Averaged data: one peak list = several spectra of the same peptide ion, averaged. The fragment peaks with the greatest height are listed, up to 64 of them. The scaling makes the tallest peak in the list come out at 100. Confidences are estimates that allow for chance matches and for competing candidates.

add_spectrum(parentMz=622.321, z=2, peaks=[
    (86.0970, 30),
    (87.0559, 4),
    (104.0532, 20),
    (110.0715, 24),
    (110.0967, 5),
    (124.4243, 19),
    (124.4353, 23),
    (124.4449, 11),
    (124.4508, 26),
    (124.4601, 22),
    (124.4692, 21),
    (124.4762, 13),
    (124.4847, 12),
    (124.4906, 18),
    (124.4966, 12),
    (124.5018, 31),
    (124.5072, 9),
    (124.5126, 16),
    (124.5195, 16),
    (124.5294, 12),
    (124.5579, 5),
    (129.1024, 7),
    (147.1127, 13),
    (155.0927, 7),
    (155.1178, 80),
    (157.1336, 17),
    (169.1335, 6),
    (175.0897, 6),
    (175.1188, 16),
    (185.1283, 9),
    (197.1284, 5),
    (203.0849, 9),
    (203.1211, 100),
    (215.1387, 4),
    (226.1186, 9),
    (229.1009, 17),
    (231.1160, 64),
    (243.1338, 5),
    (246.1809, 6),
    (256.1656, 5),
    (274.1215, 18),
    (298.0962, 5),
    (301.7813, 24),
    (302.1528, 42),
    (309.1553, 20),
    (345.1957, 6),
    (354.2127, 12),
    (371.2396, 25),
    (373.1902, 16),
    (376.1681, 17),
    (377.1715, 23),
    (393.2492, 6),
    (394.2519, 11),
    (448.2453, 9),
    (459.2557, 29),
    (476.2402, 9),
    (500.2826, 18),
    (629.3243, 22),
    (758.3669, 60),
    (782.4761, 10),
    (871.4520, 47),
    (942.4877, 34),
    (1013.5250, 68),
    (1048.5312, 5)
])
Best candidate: VMAAIEEEPVR
Reliability: high, 99%
Monoisotopic mass: 1242.6278 Da
Share of listed intensity explained: 52%
Bond coverage: 8 of 10
Taxon: Escherichia coli
Order not fixed by the main ion series: V1-M2, P9-V10
Identified fragments: 203.1211: a2, 1013.5250: y9, 231.1160: b2, 758.3669: y6, 871.4520: y7, 302.1528: b3, 942.4877: y8, 86.0970: imm L/I, 371.2396: y3, 629.3243: y5, 104.0532: imm M, 274.1215: int(MAA), 500.2826: y4, 157.1336: int(AI-CO), 373.1902: b4, 175.1188: y1, 354.2127: y3-NH3, 185.1283: int(AI), 203.0849: int(MA), 169.1335: int(PV-CO), 345.1957: a4, 175.0897: int(MA-CO), 197.1284: int(PV), 256.1656: int(AAI), 243.1338: int(IE), 215.1387: int(IE-CO)

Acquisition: Derived from Escherichia coli. Tandem mass spectra were obtained by HCD.